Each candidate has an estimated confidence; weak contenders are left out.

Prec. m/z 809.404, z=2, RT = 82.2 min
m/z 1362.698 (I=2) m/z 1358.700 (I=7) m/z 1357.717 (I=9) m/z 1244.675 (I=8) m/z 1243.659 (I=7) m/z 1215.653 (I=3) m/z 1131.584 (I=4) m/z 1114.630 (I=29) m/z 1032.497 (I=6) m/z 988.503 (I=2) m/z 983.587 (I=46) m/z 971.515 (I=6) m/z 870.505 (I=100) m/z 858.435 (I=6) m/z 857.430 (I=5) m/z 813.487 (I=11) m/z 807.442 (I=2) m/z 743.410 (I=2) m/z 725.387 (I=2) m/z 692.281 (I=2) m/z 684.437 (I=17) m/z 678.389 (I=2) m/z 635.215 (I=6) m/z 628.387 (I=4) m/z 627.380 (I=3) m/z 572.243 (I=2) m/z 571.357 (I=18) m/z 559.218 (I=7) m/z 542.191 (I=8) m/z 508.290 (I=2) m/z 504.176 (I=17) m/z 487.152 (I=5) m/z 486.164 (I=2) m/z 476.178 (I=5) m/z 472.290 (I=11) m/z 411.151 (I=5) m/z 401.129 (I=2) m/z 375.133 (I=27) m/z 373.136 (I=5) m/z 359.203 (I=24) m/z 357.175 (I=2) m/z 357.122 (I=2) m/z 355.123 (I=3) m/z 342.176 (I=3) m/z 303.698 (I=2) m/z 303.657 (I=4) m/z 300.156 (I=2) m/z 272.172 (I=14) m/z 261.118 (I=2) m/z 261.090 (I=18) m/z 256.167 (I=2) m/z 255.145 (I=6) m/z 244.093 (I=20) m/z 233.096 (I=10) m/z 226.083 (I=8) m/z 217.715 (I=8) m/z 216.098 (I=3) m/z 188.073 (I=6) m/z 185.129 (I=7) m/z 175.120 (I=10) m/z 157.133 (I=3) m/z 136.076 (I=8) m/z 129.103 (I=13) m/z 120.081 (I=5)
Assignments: 175.120 is y1 +R, 272.172 is y2 +P, 359.203 is y3 +S, 472.290 is y4 +I, 571.357 is y5 +V, 684.437 is y6 +I, 813.487 is y7 +E, 870.505 is y8 +G, 983.587 is y9 +I, 1114.630 is y10 +M, 1243.659 is y11 +E, 1357.717 is y12 +N, 261.090 is b2 +ME, 375.133 is b3 +N, 504.176 is b4 +E, 635.215 is b5 +M, 255.145 is y2-NH3, 342.176 is y3-NH3, 357.122 is b3-H2O, 486.164 is b4-H2O, 487.152 is b4-NH3, 233.096 is a2, 476.178 is a4, 216.098 is int(EN-CO), 226.083 is int(EN-H2O), 244.093 is int(EN), 300.156 is int(IGE), 355.123 is int(ENE-H2O), 373.136 is int(ENE)
Peptide: MENEMIGEIVISPR (99%)
Matched intensity: 74%
Bonds covered: 12 of 13
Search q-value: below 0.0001
Source protein: Asp23/Gls24 family envelope stress response protein (IGS65_009225, A0AAX1K5B7)
Residues: 1-14
Species: Streptococcus mutans
Precursor neutral mass: 1616.793 Da
Residues whose order the peaks leave open: M1-E2

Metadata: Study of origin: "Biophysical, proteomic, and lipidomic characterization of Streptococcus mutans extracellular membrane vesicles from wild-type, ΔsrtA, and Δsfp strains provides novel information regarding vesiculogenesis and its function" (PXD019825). In terms of species, the sample is from Streptococcus mutans serotype C. The digest was prepared with trypsin. Mass spectrometer: Q Exactive HF.